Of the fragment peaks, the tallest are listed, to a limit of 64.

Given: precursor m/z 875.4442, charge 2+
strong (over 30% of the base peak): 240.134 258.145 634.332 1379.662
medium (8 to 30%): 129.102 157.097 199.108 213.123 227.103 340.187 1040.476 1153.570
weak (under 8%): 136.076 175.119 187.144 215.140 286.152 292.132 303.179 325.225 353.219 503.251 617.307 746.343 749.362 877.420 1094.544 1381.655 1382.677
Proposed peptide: GVTLPELYQDPAYQR
Posterior probability: 99%
Mods: none; Error: +0.3 ppm; Explained intensity: 94%; Bond coverage: 10 of 14
Fragment assignments:
ion	m/z
y5	634.332
b3-18	240.134
b3	258.145
y11	1379.662
int PE	227.103
b2	157.097
int LPE	340.187
a2	129.102
y8	1040.476
y9	1153.570
int PE-28	199.108
y1	175.119
y7	877.420
y5-17	617.307
int TL-28	187.144
y6	749.362
b4-18	353.219
Imm-Y	136.076
y2	303.179
int PELY	503.251
int TL	215.140
y2-17	286.152
int YQ	292.132

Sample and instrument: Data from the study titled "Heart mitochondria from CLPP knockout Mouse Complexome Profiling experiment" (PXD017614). organism=Mus musculus. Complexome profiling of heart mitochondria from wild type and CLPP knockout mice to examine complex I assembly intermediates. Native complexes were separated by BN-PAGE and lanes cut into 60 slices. Sample conditions: material: heart mitochondria; extract: digitonin, BN-PAGE gel slices. Enzymatic digestion was performed using trypsin. Instrument for these spectra: Q Exactive. Where isotope peaks gave a fragment's charge, it was converted to its singly charged m/z.